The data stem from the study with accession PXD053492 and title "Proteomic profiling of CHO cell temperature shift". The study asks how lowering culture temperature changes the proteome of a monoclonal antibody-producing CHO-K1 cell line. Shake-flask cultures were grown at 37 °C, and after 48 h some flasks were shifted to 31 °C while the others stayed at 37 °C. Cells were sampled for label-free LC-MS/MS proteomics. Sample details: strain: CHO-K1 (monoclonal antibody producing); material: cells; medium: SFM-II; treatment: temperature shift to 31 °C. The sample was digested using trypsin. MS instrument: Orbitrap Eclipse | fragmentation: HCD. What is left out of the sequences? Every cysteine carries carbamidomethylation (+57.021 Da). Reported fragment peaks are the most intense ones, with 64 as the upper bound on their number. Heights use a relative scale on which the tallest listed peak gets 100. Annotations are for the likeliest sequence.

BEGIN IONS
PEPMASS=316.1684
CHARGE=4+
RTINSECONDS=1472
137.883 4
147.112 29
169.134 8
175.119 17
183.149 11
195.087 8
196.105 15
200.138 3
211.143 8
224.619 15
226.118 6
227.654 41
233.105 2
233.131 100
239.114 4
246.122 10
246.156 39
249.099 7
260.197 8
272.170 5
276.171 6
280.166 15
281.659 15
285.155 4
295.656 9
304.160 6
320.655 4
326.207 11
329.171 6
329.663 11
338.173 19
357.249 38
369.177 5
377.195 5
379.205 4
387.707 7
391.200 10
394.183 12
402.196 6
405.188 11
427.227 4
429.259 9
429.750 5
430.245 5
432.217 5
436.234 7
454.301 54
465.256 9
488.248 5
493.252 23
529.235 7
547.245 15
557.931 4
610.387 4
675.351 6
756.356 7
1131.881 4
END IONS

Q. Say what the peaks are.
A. 175.119 = y1 +R; 246.156 = y2 +A; 432.217 = y4 +GE; 547.245 = y5 +D; 675.351 = y6 +K; 338.173 = y6++; 387.707 = y7++ +V; 436.234 = y8++ +P; 276.171 = b2 +FK; 391.200 = b3 +D; 196.105 = b3++; 488.248 = b4 +P; 529.235 = y5-H2O; 329.171 = y6-H2O++; 329.663 = y6-NH3++; 427.227 = y8-H2O++; 285.155 = b5-H2O++

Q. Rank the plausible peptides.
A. FKDPVKDGEAR
Conf.: 99%
Probably co-isolated: AQHGVPPLK, charge 3, m/z 316.19; its peaks: 147.112 = y1; 260.197 = y2; 357.249 = y3; 394.183 = b4; 454.301 = y4; 493.252 = b5; 610.387 = y6